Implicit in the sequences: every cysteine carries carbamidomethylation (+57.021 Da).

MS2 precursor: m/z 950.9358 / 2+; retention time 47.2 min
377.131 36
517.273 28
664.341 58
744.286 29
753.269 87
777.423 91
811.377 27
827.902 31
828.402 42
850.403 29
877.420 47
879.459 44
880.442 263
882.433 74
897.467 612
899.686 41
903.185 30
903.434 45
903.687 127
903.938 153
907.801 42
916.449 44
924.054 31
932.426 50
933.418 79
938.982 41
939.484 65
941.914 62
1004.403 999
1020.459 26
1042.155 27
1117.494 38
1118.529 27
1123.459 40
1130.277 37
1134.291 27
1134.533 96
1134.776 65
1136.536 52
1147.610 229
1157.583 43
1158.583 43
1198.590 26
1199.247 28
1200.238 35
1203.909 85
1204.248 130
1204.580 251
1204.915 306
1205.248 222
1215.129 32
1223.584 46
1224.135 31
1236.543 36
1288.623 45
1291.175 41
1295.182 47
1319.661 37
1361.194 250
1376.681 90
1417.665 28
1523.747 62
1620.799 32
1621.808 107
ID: ILDVNDNIPYMEQSSY (90%)
Mods: none
Chemical formula: C83H125N19O30S
Precursor error: +0.5 ppm
Share of listed intensity explained: 36%
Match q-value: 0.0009
Precursor neutral mass: 1899.857 Da
Specificity: one end was not made by the enzyme
Order not fixed by the main ion series: I1-N7, P9-Y10, Q13-Y16
Interpreted peaks:
y6: 744.286
b8-18: 879.459
b8-17: 880.442
b8: 897.467
y8: 1004.403
y9: 1117.494
b10: 1157.583
b10+i: 1158.583
b11: 1288.623
b12: 1417.665

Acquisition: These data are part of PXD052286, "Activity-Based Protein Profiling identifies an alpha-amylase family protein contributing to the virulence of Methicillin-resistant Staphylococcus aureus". Material from Staphylococcus aureus was analysed. Conditions of this sample: strain: USA300 JE2; material: cells; medium: tryptic soy agar with 100 mM MgCl2; time: 24 h growth; extract: streptavidin enrichment of probe-labelled proteins. The protein sample was treated with trypsin for digestion. Fragmentation was carried out by CID, with LTQ Orbitrap as the instrument.